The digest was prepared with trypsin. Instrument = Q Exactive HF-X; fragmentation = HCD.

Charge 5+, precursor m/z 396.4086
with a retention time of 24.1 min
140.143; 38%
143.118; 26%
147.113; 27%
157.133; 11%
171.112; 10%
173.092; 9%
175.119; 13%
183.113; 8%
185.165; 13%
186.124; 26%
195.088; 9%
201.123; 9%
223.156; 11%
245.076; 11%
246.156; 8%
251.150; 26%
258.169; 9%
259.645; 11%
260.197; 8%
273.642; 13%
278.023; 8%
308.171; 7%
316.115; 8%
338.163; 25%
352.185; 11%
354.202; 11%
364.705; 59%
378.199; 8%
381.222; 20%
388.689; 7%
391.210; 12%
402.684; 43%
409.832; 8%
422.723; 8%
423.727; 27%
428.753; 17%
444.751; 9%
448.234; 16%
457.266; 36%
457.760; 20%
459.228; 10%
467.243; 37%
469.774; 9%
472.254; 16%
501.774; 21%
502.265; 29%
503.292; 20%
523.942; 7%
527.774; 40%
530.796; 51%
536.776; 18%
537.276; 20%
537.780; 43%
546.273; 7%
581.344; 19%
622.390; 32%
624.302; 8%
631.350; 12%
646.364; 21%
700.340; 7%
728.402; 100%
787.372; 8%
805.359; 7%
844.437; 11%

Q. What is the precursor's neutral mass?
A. By the relation M = (m/z − 1.00728) × 5, M is 1977.007 Da.

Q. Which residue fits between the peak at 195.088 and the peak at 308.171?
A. The gap equals 113.083 and corresponds to leucine or isoleucine (L/I), which has a residue mass of 113.084.

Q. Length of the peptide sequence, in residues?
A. Its length is 17 residues.

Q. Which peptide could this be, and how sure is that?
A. HGLTHEELKSPREPGYK [firm]

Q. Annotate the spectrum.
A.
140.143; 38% ?
143.118; 26% ?
147.113; 27% y1
157.133; 11% ?
171.112; 10% ?
173.092; 9% ?
175.119; 13% ?
183.113; 8% ?
185.165; 13% ?
186.124; 26% ?
195.088; 9% b2
201.123; 9% ?
223.156; 11% ?
245.076; 11% ?
246.156; 8% ?
251.150; 26% ?
258.169; 9% ?
259.645; 11% ?
260.197; 8% ?
273.642; 13% b5++
278.023; 8% ?
308.171; 7% b3
316.115; 8% ?
338.163; 25% b6++
352.185; 11% ?
354.202; 11% ?
364.705; 59% ?
378.199; 8% b10+++
381.222; 20% ?
388.689; 7% ?
391.210; 12% b4-H2O
402.684; 43% b7++
409.832; 8% ?
422.723; 8% ?
423.727; 27% y7++
428.753; 17% ?
444.751; 9% ?
448.234; 16% ?
457.266; 36% ?
457.760; 20% ?
459.228; 10% b8++
467.243; 37% y8++
469.774; 9% ?
472.254; 16% ?
501.774; 21% ?
502.265; 29% ?
503.292; 20% ?
523.942; 7% y13+++
527.774; 40% ?
530.796; 51% ?
536.776; 18% ?
537.276; 20% ?
537.780; 43% ?
546.273; 7% b5
581.344; 19% ?
622.390; 32% ?
624.302; 8% ?
631.350; 12% ?
646.364; 21% ?
700.340; 7% ?
728.402; 100% ?
787.372; 8% ?
805.359; 7% ?
844.437; 11% ?

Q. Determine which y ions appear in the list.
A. y1, y7, y8 and y13.

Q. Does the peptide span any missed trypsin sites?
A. No cut occurred after K9 and R12, so the count is 2.